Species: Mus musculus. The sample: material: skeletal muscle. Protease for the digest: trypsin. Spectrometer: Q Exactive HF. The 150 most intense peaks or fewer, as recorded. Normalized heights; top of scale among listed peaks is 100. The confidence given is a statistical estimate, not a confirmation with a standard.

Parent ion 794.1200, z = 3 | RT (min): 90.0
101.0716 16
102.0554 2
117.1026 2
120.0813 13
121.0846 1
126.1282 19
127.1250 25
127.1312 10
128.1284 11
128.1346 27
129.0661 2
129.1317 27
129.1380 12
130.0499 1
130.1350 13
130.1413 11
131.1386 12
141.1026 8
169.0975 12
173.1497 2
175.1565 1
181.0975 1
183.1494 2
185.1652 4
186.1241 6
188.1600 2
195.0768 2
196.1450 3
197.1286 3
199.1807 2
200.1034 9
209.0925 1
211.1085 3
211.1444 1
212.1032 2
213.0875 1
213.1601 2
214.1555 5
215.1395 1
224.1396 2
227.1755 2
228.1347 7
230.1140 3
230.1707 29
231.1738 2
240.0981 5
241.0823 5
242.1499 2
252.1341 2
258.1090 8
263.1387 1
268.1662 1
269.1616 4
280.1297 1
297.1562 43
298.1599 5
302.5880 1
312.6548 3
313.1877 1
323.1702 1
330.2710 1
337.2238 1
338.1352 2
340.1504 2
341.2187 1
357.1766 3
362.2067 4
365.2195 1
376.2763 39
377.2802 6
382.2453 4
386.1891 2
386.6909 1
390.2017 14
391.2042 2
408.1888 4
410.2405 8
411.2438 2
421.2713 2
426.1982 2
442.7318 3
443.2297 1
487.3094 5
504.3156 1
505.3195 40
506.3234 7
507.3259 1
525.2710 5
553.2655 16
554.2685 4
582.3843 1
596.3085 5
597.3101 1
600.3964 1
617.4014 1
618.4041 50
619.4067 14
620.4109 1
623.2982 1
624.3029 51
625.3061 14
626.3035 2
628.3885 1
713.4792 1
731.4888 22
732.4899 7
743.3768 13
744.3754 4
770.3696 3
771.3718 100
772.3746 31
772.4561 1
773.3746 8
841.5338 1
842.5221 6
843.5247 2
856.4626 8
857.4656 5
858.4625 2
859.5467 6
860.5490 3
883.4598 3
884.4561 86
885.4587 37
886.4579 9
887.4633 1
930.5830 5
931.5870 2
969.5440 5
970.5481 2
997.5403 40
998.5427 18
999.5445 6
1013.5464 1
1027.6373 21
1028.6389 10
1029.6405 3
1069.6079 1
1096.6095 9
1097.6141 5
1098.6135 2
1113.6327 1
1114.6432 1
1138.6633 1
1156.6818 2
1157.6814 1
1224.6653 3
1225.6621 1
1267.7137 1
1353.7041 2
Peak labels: 376.28 (y1), 505.32 (y2), 618.40 (y3), 731.49 (y4), 859.55 (y5), 930.58 (y6), 1027.64 (y7), 1156.68 (y8), 390.20 (b1), 553.27 (b2), 624.30 (b3), 771.37 (b4), 884.46 (b5), 997.54 (b6), 1096.61 (b7), 1224.67 (b8), 1353.70 (b9), 487.31 (y2-H2O), 600.40 (y3-H2O), 713.48 (y4-H2O), 841.53 (y5-H2O), 842.52 (y5-NH3), 421.27 (y5-H2O²⁺), 1138.66 (y8-H2O), 1267.71 (y9-NH3), 362.21 (a1), 525.27 (a2), 596.31 (a3), 743.38 (a4), 856.46 (a5), 969.54 (a6), 141.10 (internal PA-CO), 169.10 (internal PA), 185.17 (internal LV-CO), 199.18 (internal LL-CO), 200.10 (internal AQ), 213.16 (internal LV), 214.16 (internal QI-CO), 227.18 (internal LL), 228.13 (internal VQ), 230.11 (internal QE-CO), 240.10 (internal QE-H2O), 242.15 (internal QI), 258.11 (internal QE), 297.16 (internal PAQ), 313.19 (internal AQI), 341.22 (internal LVQ), 357.18 (internal VQE), 410.24 (internal PAQI), 426.20 (internal QEPA), 101.07 (immonium Q), 102.06 (immonium E), 120.08 (immonium F), 230.17 (tag ion), 126.13 (reporter), 127.13 (reporter), 127.13 (reporter), 128.13 (reporter), 128.13 (reporter), 129.13 (reporter), 129.14 (reporter), 130.14 (reporter), 130.14 (reporter), 131.14 (reporter), 121.08 (immonium F M+1), 231.17 (tag ion M+1), 298.16 (internal PAQ M+1), 377.28 (y1 M+1), 391.20 (b1 M+1), 411.24 (internal PAQI M+1), 506.32 (y2 M+1), 507.33 (y2 M+2), 554.27 (b2 M+1), 597.31 (a3 M+1), 619.41 (y3 M+1), 620.41 (y3 M+2), 625.31 (b3 M+1), 626.30 (b3 M+2), 732.49 (y4 M+1), 744.38 (a4 M+1), 772.37 (b4 M+1), 773.37 (b4 M+2), 843.52 (y5-NH3 M+1), 857.47 (a5 M+1), 858.46 (a5 M+2), 860.55 (y5 M+1), 885.46 (b5 M+1), 886.46 (b5 M+2), 887.46 (b5 M+3), 931.59 (y6 M+1), 970.55 (a6 M+1), 998.54 (b6 M+1), 999.54 (b6 M+2), 1028.64 (y7 M+1), 1029.64 (y7 M+2), 1097.61 (b7 M+1), 1098.61 (b7 M+2), 1157.68 (y8 M+1), 1225.66 (b8 M+1)
Putative peptide: (tmt)-C(cam)YAFLLVQEPAQIIEK(tmt)
Match confidence: 0.99
Modifications: a TMT 6/10/11-plex tag on the N-terminus, carbamidomethylation on C1 and a TMT 6/10/11-plex tag on K16; Explained intensity: 93%; Protein: Titin (Ttn, A2ASS6); Location: 6019-6034; Precursor neutral mass: 2379.338 Da